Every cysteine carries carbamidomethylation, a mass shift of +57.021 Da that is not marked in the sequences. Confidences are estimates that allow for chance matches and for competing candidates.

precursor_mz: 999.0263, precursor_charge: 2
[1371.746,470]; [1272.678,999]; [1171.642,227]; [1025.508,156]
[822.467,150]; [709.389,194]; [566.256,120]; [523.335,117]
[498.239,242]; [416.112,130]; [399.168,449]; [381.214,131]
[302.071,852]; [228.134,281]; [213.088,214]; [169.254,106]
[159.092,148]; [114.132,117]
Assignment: LNPDWVTYSVLTNLYAK 90%
PTMs: none
Bonds covered: 7 of 16
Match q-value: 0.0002
Residues whose order the peaks leave open: L1-N2, P3-W5, Y8-V10, T12-L14, Y15-K17
Fragment ions:
381.214,y(3)
709.389,y(6)
822.467,y(7)
1171.642,y(10)
1272.678,y(11)
1371.746,y(12)
228.134,b(2)
213.088,PD internal
399.168,PDW internal
498.239,PDWV internal
159.092,immonium W

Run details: Species of origin: Arabidopsis thaliana. Sample conditions: strain: Columbia-0; genotype: wild type. Protein cleavage by trypsin. Spectra from Q Exactive HF, fragmentation method HCD.